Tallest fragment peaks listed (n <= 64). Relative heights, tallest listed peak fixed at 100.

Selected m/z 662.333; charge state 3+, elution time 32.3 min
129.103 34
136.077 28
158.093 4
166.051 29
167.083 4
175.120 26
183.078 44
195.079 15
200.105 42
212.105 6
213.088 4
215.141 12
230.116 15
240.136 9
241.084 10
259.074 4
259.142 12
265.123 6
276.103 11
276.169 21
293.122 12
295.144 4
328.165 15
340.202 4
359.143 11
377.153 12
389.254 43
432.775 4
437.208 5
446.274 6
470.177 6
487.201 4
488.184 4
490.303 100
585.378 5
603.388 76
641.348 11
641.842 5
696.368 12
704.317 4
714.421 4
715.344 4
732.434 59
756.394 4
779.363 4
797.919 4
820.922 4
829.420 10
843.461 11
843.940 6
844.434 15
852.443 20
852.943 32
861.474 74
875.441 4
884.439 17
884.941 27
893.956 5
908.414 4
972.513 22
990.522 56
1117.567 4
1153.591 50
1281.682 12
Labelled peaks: Y immonium 136.077, y1-17 158.093, y1 175.120, b2-17 183.078, b2 200.105, internal TQ-18 212.105, internal LT 215.141, internal TQ 230.116, y2-17 259.142, internal QM(+15.99) 276.103, y2 276.169, b3 328.165, internal QM(+15.99)T-18 359.143, internal QM(+15.99)T 377.153, y3 389.254, y4 490.303, y5-18 585.378, y5 603.388, y10^2 641.348, y11-18^2 696.368, y6-18 714.421, y6 732.434, y13^2 829.420, y7-18 843.461, y7 861.474, y14-18^2 884.439, y14-17^2 884.941, y8-18 972.513, y8 990.522, y9 1153.591, y10 1281.682
Assignment: AQQM(+15.99)TQKYEEELTLTR
Conf.: 0.99
Lower-ranked matches: none
Modified residues: oxidation on M4; Explained intensity: 75%; Bond coverage: 12 of 15; Protein: Nectin-4 (NECTIN4, Q96NY8); Location: 379-394; Organism: Homo sapiens; Order not shown by the fragments: A1-Q2, M4-Q6

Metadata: Species: Homo sapiens. Digestion: trypsin. Method used for fragmentation: HCD.